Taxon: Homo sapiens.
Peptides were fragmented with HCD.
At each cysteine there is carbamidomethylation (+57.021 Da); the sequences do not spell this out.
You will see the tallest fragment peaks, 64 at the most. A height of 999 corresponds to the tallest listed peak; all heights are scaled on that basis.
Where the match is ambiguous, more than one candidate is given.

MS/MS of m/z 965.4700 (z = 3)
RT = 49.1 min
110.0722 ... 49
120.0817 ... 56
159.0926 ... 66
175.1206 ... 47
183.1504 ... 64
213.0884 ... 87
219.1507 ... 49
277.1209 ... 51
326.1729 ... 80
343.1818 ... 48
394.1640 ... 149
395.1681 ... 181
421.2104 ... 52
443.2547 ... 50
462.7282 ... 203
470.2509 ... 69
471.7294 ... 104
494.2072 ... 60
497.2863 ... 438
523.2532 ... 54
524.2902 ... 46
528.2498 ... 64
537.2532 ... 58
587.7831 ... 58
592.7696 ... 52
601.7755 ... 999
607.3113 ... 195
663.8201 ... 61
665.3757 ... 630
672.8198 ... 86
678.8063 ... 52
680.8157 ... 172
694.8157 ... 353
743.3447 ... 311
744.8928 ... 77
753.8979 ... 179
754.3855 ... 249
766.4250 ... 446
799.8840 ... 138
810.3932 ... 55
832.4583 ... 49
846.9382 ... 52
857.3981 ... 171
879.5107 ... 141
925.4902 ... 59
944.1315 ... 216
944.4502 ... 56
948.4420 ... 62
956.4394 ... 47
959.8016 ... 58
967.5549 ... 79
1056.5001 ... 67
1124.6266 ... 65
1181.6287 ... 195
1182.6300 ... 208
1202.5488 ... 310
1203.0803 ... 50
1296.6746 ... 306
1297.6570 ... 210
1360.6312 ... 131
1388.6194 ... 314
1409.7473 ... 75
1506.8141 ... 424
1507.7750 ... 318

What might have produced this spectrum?
1) RQNAHFSTMEWPIDGGTSLTPAPPQR 90%

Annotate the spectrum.
  175.1206 y1
  497.2863 y4
  665.3757 y6
  766.4250 y7
  879.5107 y8
  1124.6266 y11
  1181.6287 y12
  1296.6746 y13
  1409.7473 y14
  1506.8141 y15
  753.8979 y15++
  846.9382 y16++
  470.2509 b4
  607.3113 b5
  754.3855 b6
  421.2104 b7++
  471.7294 b8++
  537.2532 b9++
  1202.5488 b10
  601.7755 b10++
  1388.6194 b11
  694.8157 b11++
  743.3447 b12++
  799.8840 b13++
  857.3981 b14++
  744.8928 y15-H2O++
  462.7282 b8-H2O++
  528.2498 b9-H2O++
  592.7696 b10-H2O++
  956.4394 b17-NH3++
  1056.5001 b19-NH3++
  1360.6312 a11
  959.8016 precursor-NH3+++
  326.1729 internal PID
  110.0722 immonium H
  120.0817 immonium F
  159.0926 immonium W
  1182.6300 y12 iso1

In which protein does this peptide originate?
LLGL scribble cell polarity complex component 2 (LLGL2, Q6P1M3), residues 410 to 435.

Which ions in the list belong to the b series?
b4, b5, b6, b7, b8, b9, b10, b11, b12, b13 and b14.

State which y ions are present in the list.
y1, y4, y6, y7, y8, y11, y12, y13, y14, y15 and y16.

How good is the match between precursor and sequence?
The theoretical value, m/z 965.4716, yields a relative error of -1.7 ppm.